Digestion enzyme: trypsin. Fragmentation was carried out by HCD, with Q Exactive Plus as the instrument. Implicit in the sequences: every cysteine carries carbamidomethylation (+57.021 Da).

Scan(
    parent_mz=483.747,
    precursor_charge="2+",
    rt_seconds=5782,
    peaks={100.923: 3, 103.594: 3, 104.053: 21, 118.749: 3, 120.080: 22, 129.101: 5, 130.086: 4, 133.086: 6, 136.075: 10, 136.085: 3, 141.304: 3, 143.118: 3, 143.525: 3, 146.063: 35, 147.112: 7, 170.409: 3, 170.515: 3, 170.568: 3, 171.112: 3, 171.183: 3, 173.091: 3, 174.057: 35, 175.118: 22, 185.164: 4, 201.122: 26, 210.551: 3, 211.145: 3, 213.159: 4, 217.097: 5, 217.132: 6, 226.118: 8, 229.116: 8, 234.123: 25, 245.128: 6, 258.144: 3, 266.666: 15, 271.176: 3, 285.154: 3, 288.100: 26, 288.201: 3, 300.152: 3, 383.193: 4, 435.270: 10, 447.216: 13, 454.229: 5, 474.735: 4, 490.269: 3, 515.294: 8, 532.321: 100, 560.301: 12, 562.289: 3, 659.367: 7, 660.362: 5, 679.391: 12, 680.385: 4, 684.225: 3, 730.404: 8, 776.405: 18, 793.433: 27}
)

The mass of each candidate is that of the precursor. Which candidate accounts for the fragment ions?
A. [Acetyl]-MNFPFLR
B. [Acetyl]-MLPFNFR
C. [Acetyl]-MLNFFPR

Answer: A

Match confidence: 0.99
Ion assignments: 104.053 Imm-M; 120.080 Imm-F; 146.063 a1; 174.057 b1; 175.118 y1; 217.132 int. FP-CO; 245.128 int. FP; 266.666 y4(2+); 271.176 y2-NH3; 288.100 b2; 288.201 y2; 435.270 y3; 474.735 precursor-H2O(2+); 515.294 y4-NH3; 532.321 y4; 679.391 y5; 776.405 y6-NH3; 793.433 y6